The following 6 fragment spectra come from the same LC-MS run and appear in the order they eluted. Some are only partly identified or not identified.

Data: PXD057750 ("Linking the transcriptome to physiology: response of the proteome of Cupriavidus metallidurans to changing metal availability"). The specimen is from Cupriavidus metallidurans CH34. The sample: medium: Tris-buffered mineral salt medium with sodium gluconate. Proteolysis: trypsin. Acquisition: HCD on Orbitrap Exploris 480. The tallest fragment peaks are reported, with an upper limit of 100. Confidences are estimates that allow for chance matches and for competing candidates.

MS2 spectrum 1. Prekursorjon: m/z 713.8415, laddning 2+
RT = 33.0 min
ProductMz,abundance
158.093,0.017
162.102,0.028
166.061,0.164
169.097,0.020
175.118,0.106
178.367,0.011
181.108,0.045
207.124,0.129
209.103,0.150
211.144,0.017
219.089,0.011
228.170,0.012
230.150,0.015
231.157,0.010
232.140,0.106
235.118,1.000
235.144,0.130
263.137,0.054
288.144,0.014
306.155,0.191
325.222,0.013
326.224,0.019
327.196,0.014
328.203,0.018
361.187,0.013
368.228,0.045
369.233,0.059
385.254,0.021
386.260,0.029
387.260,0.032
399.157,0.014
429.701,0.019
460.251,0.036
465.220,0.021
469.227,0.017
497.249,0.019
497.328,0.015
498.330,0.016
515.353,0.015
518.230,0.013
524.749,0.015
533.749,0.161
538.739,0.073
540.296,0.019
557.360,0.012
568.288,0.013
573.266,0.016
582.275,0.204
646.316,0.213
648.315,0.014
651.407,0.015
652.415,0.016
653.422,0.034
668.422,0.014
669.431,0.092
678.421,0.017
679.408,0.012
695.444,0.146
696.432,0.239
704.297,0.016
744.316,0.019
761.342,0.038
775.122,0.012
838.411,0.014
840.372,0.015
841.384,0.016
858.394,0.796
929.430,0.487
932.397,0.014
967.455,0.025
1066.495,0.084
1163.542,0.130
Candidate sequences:
- YVPHAPDGEVEGR with an M+1 precursor [0.99]
Modified residues: none | Molecular formula: C62H92N18O21 | Monoisotopic mass: 1424.6684 Da | Bond coverage: 10 of 12 | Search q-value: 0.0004 | Taxon: Cupriavidus metallidurans | Order not shown by the fragments: Y1-V2, G8-E9
Peaks accounted for: 175.118 y1+ +R, 232.140 y2+ +G, 361.187 y3+ +E, 460.251 y4+ +V, 646.316 y6+ +GE, 761.342 y7+ +D, 858.394 y8+ +P, 429.701 y8++, 929.430 y9+ +A, 465.220 y9++, 1066.495 y10+ +H, 533.749 y10++, 1163.542 y11+ +P, 582.275 y11++, 263.137 b2+ +YV, 497.249 b4+ +PH, 568.288 b5+ +A, 158.093 y1-NH3+, 744.316 y7-NH3+, 573.266 y11-H2O++, 235.144 a2+, 540.296 a5+, 169.097 AP internal, 181.108 HA-CO internal, 207.124 PH-CO internal, 209.103 HA internal, 235.118 PH internal, 306.155 PHA internal

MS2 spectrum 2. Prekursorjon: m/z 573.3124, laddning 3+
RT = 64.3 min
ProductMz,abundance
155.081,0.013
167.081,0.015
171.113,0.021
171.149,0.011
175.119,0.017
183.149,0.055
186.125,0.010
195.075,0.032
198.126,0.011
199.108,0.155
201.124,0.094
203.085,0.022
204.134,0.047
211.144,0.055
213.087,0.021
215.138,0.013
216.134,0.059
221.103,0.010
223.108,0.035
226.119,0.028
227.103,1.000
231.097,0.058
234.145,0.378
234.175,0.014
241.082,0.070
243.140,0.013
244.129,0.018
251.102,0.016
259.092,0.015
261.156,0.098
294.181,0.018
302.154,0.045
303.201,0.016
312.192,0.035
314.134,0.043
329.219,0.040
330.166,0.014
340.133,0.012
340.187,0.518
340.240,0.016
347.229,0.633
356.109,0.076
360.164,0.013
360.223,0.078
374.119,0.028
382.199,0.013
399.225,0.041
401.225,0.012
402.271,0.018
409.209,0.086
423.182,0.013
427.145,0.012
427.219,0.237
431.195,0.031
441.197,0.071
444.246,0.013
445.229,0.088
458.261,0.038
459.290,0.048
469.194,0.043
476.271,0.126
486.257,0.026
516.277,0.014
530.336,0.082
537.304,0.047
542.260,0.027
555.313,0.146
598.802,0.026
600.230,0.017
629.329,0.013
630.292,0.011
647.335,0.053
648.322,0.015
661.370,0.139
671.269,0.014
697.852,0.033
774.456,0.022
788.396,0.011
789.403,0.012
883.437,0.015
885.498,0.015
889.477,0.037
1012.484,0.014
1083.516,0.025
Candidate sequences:
- LPLTPLAEGQH[Carbamidomethyl]ETVR [0.35]
Peaks accounted for: 175.119 y1+ +R, 883.437 y7+, 1012.484 y8+ +E, 1083.516 y9+ +A, 542.260 y9++, 598.802 y10++ +L, 647.335 y11++ +P, 697.852 y12++ +T, 211.144 b2+ +LP, 244.129 y4-NH3++, 183.149 a2+

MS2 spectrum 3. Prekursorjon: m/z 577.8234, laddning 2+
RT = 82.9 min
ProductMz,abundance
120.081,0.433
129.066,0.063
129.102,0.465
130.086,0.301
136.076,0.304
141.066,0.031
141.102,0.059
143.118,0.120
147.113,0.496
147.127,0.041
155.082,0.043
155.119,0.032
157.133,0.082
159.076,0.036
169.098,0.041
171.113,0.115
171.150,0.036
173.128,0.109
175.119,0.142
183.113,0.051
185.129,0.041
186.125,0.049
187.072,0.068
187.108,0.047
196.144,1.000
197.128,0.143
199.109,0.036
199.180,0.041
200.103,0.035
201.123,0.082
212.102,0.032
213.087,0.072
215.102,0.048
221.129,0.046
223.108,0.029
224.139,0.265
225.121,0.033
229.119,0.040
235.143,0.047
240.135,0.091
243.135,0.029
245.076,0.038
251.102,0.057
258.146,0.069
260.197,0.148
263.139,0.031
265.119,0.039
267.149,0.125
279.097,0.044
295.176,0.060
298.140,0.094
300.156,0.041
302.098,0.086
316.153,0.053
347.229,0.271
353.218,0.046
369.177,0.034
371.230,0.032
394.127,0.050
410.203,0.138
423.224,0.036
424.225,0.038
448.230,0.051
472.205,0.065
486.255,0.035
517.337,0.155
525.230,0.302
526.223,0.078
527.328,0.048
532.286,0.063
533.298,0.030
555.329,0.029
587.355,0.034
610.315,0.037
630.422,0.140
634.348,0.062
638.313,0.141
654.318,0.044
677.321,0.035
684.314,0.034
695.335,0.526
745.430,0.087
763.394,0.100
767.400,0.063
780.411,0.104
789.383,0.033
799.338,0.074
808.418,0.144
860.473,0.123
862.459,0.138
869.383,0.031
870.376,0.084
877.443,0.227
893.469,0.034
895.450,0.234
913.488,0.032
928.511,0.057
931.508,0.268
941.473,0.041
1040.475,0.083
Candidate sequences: unknown

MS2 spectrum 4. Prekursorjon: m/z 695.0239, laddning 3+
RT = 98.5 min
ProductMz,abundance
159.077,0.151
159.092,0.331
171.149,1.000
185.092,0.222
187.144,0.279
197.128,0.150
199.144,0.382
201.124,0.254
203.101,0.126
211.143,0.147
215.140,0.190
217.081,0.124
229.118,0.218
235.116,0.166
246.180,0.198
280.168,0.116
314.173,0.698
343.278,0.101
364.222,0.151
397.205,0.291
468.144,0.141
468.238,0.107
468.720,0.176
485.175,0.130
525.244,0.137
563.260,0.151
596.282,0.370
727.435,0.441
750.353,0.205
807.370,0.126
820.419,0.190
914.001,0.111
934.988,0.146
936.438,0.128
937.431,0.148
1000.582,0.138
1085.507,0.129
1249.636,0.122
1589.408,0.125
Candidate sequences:
- TSHAQAPGWFTTAPVEAIAK [0.90]
Modified residues: none | Molecular formula: C95H143N25O28 | Monoisotopic mass: 2082.0534 Da | Bond coverage: 6 of 19 | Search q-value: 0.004 | Taxon: Cupriavidus metallidurans | Order not shown by the fragments: T1-Q5, P7-G8, T11-A13, P14-K20
Peaks accounted for: 727.435 y7+, 364.222 y7++, 1000.582 y10+ +TTA, 525.244 b5+, 596.282 b6+ +A, 750.353 b8+ +PG, 936.438 b9+ +W, 468.720 b9++, 201.124 y2-NH3+, 314.173 EAI internal, 159.092 imm. W

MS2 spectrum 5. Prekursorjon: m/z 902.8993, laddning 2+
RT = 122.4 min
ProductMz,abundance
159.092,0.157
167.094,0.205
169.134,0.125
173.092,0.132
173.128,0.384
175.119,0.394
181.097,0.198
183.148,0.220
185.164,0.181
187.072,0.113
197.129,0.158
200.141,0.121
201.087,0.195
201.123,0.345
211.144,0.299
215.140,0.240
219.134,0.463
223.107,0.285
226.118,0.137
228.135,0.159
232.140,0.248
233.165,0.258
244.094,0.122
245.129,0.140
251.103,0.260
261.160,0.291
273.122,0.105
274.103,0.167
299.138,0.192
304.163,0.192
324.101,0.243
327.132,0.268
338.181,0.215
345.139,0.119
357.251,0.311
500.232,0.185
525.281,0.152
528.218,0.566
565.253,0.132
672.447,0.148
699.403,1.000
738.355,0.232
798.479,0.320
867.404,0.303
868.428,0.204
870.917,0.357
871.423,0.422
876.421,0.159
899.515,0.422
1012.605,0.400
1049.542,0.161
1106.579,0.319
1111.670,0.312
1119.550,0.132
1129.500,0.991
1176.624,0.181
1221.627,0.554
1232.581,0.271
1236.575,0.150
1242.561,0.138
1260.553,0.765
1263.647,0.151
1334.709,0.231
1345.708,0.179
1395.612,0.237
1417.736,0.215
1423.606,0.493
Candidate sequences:
- MTTH[Carbamidomethyl]PIEFDMYYSL [0.50]
- [Carbamidomethyl]-MTTHPIEFDMYYSL [0.20]
These differ only in where the modification sits.
Peaks accounted for (first sequence): 219.134 y2+ +SL, 528.218 b4+, 738.355 b6+ +PI, 867.404 b7+ +E, 1129.500 b9+ +FD, 565.253 b9++, 1260.553 b10+ +M, 1423.606 b11+ +Y, 201.123 y2-H2O+, 500.232 a4+, 1395.612 a11+

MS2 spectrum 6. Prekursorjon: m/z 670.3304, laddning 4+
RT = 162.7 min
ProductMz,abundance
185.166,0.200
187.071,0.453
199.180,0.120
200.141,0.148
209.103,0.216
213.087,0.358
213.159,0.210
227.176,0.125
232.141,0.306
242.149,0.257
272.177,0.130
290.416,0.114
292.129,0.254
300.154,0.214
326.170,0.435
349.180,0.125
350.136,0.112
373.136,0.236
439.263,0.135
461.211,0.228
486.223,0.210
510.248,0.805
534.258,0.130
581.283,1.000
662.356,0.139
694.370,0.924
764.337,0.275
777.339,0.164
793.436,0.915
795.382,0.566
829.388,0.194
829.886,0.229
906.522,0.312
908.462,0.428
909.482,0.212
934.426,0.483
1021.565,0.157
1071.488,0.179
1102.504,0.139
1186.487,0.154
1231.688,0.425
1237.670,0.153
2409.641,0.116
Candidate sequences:
- AHPDIFNILLQVMDHGSLTDNN[Deamidated]GR [0.85]
- AHPDIFNILLQVMDHGSLTDN[Deamidated]NGR [0.05]
These differ only in where the modification sits.
Modified residues: deamidation on N22 | Molecular formula: C115H180N34O38S | Monoisotopic mass: 2677.2918 Da | Bond coverage: 8 of 23 | Taxon: Cupriavidus metallidurans | Order not shown by the fragments: A1-H2, P3-N7, L10-D14, G16-D20, N21-N22, G23-R24
Peaks accounted for (first sequence): 232.141 y2+ +GR, 461.211 y4+ +NN[Deamidated], 934.426 y9+, 1071.488 y10+ +H, 829.388 y15++, 209.103 b2+ +AH, 795.382 b7+, 908.462 b8+ +I, 1021.565 b9+ +L, 764.337 y14-NH3++, 326.170 PDI internal, 829.886 y15++ M+1